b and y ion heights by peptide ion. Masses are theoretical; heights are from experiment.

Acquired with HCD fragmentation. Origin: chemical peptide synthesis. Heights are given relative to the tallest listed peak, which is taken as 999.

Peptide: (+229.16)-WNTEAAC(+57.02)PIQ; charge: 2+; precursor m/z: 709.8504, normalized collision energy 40
(147.076,909) "y1"; (260.160,230) "y2"; (357.213,240) "y3"; (416.250,270) "b1"; (517.244,30) "y4"; (530.292,310) "b2";
(631.340,340) "b3"; (760.383,999) "b4"; (831.420,899) "b5"; (902.457,639) "b6"; (1062.488,150) "b7"

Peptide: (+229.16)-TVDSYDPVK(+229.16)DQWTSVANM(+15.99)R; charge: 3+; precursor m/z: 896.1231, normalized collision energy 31
(175.119,62) "y1"; (331.218,62) "b1"; (545.313,250) "b3"; (732.411,125) "b9²⁺"; (789.924,312) "b10²⁺"; (790.906,62) "y11²⁺";
(853.954,62) "b11²⁺"; (888.967,812) "y13²⁺"; (910.436,999) "b6"; (946.993,62) "b12²⁺"; (1071.528,125) "y16²⁺"; (1108.520,62) "y9"

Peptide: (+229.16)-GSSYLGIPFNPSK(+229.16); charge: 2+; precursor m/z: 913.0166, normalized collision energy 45
(287.192,180) "b1"; (374.224,300) "b2"; (376.276,340) "y1"; (461.256,749) "b3"; (463.308,130) "y2"; (560.361,609) "y3";
(624.319,899) "b4"; (674.403,130) "y4"; (737.403,519) "b5"; (794.425,999) "b6"; (821.472,40) "y5"; (907.509,120) "b7";
(918.525,100) "y6"

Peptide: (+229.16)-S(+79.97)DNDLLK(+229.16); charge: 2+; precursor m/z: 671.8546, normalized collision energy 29
(376.276,999) "y1"; (397.169,450) "b1"; (489.360,350) "y2"; (512.195,320) "b2"; (602.444,949) "y3"; (626.238,70) "b3";
(717.471,170) "y4"; (741.265,440) "b4"; (831.514,390) "y5"; (854.349,120) "b5"; (946.541,190) "y6"; (967.434,130) "b6"

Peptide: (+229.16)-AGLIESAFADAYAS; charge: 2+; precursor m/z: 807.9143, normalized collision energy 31
(177.087,40) "y2"; (301.207,30) "b1"; (340.150,50) "y3"; (358.229,10) "b2"; (471.313,100) "b3"; (584.397,240) "b4";
(713.440,310) "b5"; (800.472,220) "b6"; (871.509,999) "b7"; (1018.577,170) "b8"; (1089.614,100) "b9"; (1204.641,200) "b10";
(1275.678,270) "b11"; (1438.742,20) "b12"

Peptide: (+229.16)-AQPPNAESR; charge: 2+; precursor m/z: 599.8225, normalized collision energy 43
(175.119,380) "y1"; (262.151,599) "y2"; (301.207,589) "b1"; (429.266,999) "b2"; (462.231,50) "y4"; (526.319,50) "b3";
(673.326,130) "y6"; (737.414,90) "b5"; (770.379,609) "y7"; (808.451,60) "b6"; (898.438,80) "y8"; (937.494,60) "b7";
(1024.526,60) "b8"

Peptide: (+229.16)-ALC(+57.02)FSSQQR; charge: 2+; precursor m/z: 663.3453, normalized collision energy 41
(175.119,909) "y1"; (301.207,899) "b1"; (303.178,60) "y2"; (414.291,559) "b2"; (431.236,80) "y3"; (518.268,160) "y4";
(574.322,999) "b3"; (605.300,200) "y5"; (721.390,539) "b4"; (752.369,230) "y6"; (808.422,480) "b5"; (895.455,220) "b6";
(912.399,440) "y7"; (1023.513,170) "b7"; (1025.483,430) "y8"

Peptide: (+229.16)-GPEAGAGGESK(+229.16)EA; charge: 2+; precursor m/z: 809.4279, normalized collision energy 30
(287.192,330) "b1"; (384.244,30) "b2"; (513.287,490) "b3"; (576.355,80) "y3"; (584.324,280) "b4"; (641.346,150) "b5";
(663.387,360) "y4"; (666.336,210) "y12²⁺"; (700.383,440) "b11²⁺"; (712.383,220) "b6"; (764.904,999) "b12²⁺"; (769.404,110) "b7";
(792.430,40) "y5"; (826.426,70) "b8"; (849.452,110) "y6"; (906.473,310) "y7"; (955.468,300) "b9"; (977.510,150) "y8";
(1034.532,470) "y9"; (1042.500,60) "b10"; (1105.569,480) "y10"; (1331.664,290) "y12"

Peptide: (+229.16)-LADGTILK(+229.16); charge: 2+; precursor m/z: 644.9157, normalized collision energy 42
(343.254,999) "b1"; (376.276,490) "y1"; (414.291,190) "b2"; (489.360,350) "y2"; (529.318,579) "b3"; (586.340,100) "b4";
(602.444,150) "y3"; (687.387,380) "b5"; (703.492,60) "y4"; (760.513,340) "y5"; (800.472,180) "b6"; (875.540,90) "y6";
(913.556,90) "b7"; (946.577,150) "y7"

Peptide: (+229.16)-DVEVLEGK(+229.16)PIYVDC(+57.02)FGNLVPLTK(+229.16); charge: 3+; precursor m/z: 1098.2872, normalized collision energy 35
(345.197,130) "b1"; (376.276,270) "y1"; (444.266,50) "b2"; (477.323,170) "y2"; (573.308,150) "b3"; (590.407,20) "y3";
(664.895,260) "b8²⁺"; (672.377,160) "b4"; (687.460,999) "y4"; (713.421,40) "b9²⁺"; (769.963,150) "b10²⁺"; (785.461,70) "b5";
(786.529,130) "y5"; (851.495,170) "b11²⁺"; (899.613,30) "y6"; (901.029,80) "b12²⁺"; (914.503,130) "b6"; (958.543,270) "b13²⁺";
(971.525,50) "b7"; (1013.656,30) "y7"; (1038.558,70) "b14²⁺"; (1112.092,50) "b15²⁺"; (1140.603,90) "b16²⁺"; (1190.179,40) "y17²⁺";
(1197.624,230) "b17²⁺"; (1217.745,40) "y9"; (1254.167,90) "b18²⁺"; (1303.701,80) "b19²⁺"; (1328.783,90) "b8"; (1492.803,30) "y11"

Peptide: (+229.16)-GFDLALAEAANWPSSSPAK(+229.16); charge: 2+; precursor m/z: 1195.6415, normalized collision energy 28
(376.276,200) "y1"; (544.366,509) "y3"; (549.287,490) "b3"; (631.398,210) "y4"; (662.371,160) "b4"; (718.430,90) "y5";
(733.408,320) "b5"; (846.492,360) "b6"; (902.514,999) "y7"; (917.529,220) "b7"; (1046.572,270) "b8"; (1088.594,300) "y8";
(1117.609,240) "b9"; (1188.646,210) "b10"; (1202.637,220) "y9"; (1273.674,240) "y10"; (1302.689,340) "b11"; (1344.711,280) "y11";
(1473.754,130) "y12"; (1488.768,420) "b12"; (1544.791,140) "y13"; (1841.996,60) "y16"

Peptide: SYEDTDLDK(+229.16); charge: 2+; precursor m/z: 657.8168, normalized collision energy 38
(251.103,480) "b2"; (376.276,999) "y1"; (380.145,60) "b3"; (491.303,799) "y2"; (495.172,30) "b4"; (596.220,20) "b5";
(604.387,579) "y3"; (719.414,370) "y4"; (820.461,250) "y5"; (935.488,230) "y6"; (1064.531,120) "y7"

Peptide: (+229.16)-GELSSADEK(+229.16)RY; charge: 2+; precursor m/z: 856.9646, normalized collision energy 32
(287.192,50) "b1"; (416.234,300) "b2"; (529.318,120) "b3"; (616.350,90) "b4"; (649.351,80) "y9²⁺"; (695.440,430) "y3";
(703.382,120) "b5"; (766.428,669) "b10²⁺"; (774.419,100) "b6"; (824.483,789) "y4"; (889.446,999) "b7"; (939.510,60) "y5";
(1010.547,60) "y6"; (1018.489,330) "b8"; (1097.579,140) "y7"; (1184.611,240) "y8"; (1297.695,220) "y9"; (1375.747,90) "b9";
(1426.738,70) "y10"

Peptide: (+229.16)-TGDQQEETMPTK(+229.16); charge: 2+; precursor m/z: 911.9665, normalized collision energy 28
(331.218,150) "b1"; (376.276,250) "y1"; (388.239,40) "b2"; (477.323,40) "y2"; (503.266,929) "b3"; (574.376,999) "y3";
(631.325,110) "b4"; (705.417,170) "y4"; (759.383,110) "b5"; (806.464,180) "y5"; (888.426,140) "b6"; (935.507,150) "y6";
(1017.469,140) "b7"; (1064.550,70) "y7"; (1118.516,150) "b8"; (1192.608,40) "y8"; (1249.557,330) "b9"; (1320.667,300) "y9";
(1447.657,40) "b11"; (1492.715,30) "y11"